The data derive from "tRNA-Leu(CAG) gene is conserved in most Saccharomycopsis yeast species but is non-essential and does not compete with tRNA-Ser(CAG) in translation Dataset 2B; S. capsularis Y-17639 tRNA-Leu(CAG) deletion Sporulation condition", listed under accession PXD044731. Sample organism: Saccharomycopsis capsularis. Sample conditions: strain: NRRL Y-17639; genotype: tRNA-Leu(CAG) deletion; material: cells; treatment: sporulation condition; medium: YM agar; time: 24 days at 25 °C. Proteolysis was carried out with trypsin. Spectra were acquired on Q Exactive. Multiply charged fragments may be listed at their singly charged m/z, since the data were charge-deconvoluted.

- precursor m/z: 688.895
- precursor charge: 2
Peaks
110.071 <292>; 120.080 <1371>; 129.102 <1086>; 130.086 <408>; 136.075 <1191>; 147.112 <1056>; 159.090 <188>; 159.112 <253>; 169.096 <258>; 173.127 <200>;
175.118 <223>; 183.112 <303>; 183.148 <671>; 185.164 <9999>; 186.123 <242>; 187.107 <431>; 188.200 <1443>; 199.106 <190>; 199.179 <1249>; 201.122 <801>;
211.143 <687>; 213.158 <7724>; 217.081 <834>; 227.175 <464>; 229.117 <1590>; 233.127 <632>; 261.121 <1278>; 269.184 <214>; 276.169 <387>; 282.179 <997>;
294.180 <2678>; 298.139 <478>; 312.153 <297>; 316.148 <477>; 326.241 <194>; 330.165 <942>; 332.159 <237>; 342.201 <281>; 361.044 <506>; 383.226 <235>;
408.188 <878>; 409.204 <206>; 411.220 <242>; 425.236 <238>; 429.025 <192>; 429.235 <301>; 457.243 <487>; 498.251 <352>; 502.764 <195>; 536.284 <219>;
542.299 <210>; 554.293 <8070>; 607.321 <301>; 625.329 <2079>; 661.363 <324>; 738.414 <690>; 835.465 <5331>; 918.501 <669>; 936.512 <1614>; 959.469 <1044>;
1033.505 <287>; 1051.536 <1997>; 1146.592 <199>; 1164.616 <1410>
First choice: VLIDTPLAPYFK
Certainty: 0.99
Modifications: none
Formula: C68H105N13O17
Monoisotopic mass: 1375.7751 Da
Bond coverage: 10 of 11
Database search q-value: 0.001
From protein: V-type proton ATPase subunit (DASC09_005840, A0AAV5QF16)
Precursor neutral mass: 1375.775 Da
Order taken from the database: V1-L2
Interpreted peaks: 120.080 F immonium, 129.102 y1-H2O, 130.086 y1-NH3, 136.075 Y immonium, 147.112 y1, 169.096 int. AP, 183.148 int. PL-CO, 185.164 a2, 199.106 int. TP, 199.179 int. LI-CO, 201.122 int. ID-CO, 211.143 int. PL, 213.158 b2, 217.081 int. DT, 227.175 int. LI, 229.117 int. ID, 233.127 int. PY-CO, 261.121 int. PY, 276.169 y2-H2O, 282.179 int. PLA, 294.180 y2, 312.153 int. IDT-H2O, 326.241 b3, 330.165 int. IDT, 332.159 int. APY, 342.201 int. LID, 383.226 int. TPLA, 408.188 int. PYF, 457.243 y3, 536.284 y4-H2O, 554.293 y4, 625.329 y5, 738.414 y6, 835.465 y7, 918.501 y8-H2O, 936.512 y8, 1051.536 y9, 1164.616 y10